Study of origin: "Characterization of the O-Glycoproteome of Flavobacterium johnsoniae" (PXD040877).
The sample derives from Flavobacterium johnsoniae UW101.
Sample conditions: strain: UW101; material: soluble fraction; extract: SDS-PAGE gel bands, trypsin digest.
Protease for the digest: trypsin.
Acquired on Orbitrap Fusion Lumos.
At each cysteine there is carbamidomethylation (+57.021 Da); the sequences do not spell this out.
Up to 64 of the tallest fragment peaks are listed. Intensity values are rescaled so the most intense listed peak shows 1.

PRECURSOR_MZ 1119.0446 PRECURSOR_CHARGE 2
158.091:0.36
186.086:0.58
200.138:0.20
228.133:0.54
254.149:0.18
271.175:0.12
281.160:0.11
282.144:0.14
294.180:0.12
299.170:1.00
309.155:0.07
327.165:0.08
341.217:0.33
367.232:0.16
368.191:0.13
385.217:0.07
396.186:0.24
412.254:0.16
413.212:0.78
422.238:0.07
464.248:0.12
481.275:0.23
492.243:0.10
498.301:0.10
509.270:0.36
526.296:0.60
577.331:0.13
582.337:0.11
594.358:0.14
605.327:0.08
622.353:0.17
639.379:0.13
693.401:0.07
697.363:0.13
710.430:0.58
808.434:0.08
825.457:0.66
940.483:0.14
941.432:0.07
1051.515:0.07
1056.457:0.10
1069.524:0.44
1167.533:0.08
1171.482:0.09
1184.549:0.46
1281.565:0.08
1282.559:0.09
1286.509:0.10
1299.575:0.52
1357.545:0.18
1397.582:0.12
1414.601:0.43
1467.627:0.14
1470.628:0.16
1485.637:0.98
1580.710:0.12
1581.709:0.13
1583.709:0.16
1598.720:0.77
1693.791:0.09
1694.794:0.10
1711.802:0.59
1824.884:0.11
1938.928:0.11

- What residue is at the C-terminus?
  Lysine, i.e. K.

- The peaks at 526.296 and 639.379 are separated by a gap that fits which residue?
  The distance between the peaks is 113.083, which fits the residue mass of leucine or isoleucine (L/I), 113.084.

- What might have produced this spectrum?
  NALNILLADDDEDDRLFFK
Chance of being right: 90%
Other contenders: n/a

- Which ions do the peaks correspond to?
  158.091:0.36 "a2"
186.086:0.58 "b2"
200.138:0.20 "int(LN-CO)"
228.133:0.54 "int(LN)"
254.149:0.18 "unknown"
271.175:0.12 "a3"
281.160:0.11 "b3-H2O"
282.144:0.14 "b3-NH3"
294.180:0.12 "y2"
299.170:1.00 "b3"
309.155:0.07 "unknown"
327.165:0.08 "unknown"
341.217:0.33 "int(LNI)"
367.232:0.16 "unknown"
368.191:0.13 "unknown"
385.217:0.07 "a4"
396.186:0.24 "b4-NH3"
412.254:0.16 "int(ALNI)"
413.212:0.78 "b4"
422.238:0.07 "unknown"
464.248:0.12 "unknown"
481.275:0.23 "unknown"
492.243:0.10 "unknown"
498.301:0.10 "a5"
509.270:0.36 "b5-NH3"
526.296:0.60 "b5"
577.331:0.13 "unknown"
582.337:0.11 "unknown"
594.358:0.14 "unknown"
605.327:0.08 "unknown"
622.353:0.17 "b6-NH3"
639.379:0.13 "b6"
693.401:0.07 "y5-NH3"
697.363:0.13 "unknown"
710.430:0.58 "y5"
808.434:0.08 "y6-NH3"
825.457:0.66 "y6"
940.483:0.14 "y7"
941.432:0.07 "unknown"
1051.515:0.07 "y8-H2O"
1056.457:0.10 "unknown"
1069.524:0.44 "y8"
1167.533:0.08 "y9-NH3"
1171.482:0.09 "unknown"
1184.549:0.46 "y9"
1281.565:0.08 "y10-H2O"
1282.559:0.09 "y10-NH3"
1286.509:0.10 "unknown"
1299.575:0.52 "y10"
1357.545:0.18 "unknown"
1397.582:0.12 "y11-NH3"
1414.601:0.43 "y11"
1467.627:0.14 "y12-H2O"
1470.628:0.16 "unknown"
1485.637:0.98 "y12"
1580.710:0.12 "y13-H2O"
1581.709:0.13 "y13-NH3"
1583.709:0.16 "unknown"
1598.720:0.77 "y13"
1693.791:0.09 "y14-H2O"
1694.794:0.10 "y14-NH3"
1711.802:0.59 "y14"
1824.884:0.11 "y15"
1938.928:0.11 "y16"

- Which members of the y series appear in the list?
  y2, y5, y6, y7, y8, y9, y10, y11, y12, y13, y14, y15 and y16.